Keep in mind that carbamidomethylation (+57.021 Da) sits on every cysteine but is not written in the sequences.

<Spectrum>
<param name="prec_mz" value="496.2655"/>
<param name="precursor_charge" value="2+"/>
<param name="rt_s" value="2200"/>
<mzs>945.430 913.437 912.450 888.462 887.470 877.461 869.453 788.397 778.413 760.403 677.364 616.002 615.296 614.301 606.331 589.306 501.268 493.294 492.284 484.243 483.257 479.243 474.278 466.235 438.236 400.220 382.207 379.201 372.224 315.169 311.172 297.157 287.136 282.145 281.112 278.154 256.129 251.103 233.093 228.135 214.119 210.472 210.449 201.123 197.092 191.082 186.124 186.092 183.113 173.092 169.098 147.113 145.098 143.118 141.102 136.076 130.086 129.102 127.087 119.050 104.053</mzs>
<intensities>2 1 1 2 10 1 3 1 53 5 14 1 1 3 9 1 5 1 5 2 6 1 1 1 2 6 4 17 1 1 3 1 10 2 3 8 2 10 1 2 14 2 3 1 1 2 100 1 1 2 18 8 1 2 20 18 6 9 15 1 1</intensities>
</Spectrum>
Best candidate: NVTANLTMK, 0.99
PTMs: none
Formula: C41H74N12O14S
Theoretical neutral mass: 990.5168 Da
Bonds covered: 7 of 8
Species: Clostridioides difficile
Neutral mass: 990.516 Da
Assignments:
* 104.053 = immonium M
* 129.102 = y1-18
* 130.086 = y1-17
* 145.098 = int TA-28
* 147.113 = y1
* 173.092 = int TA
* 183.113 = int VT-18
* 186.124 = a2
* 197.092 = b2-17
* 201.123 = int VT
* 214.119 = b2
* 228.135 = int NL
* 278.154 = y2
* 287.136 = int TAN
* 297.157 = b3-18
* 315.169 = b3
* 379.201 = y3
* 400.220 = int TANL
* 474.278 = y4-18
* 492.284 = y4
* 589.306 = y5-17
* 606.331 = y5
* 677.364 = y6
* 760.403 = y7-18
* 778.413 = y7

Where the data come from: The sample was sourced from Clostridioides difficile 630. Conditions of this sample: strain: 630; material: spores; extract: total spore proteins, urea 8 M. The peptides result from digestion with trypsin. The peptide ions were fragmented by HCD; the mass spectrometer was Q Exactive HF.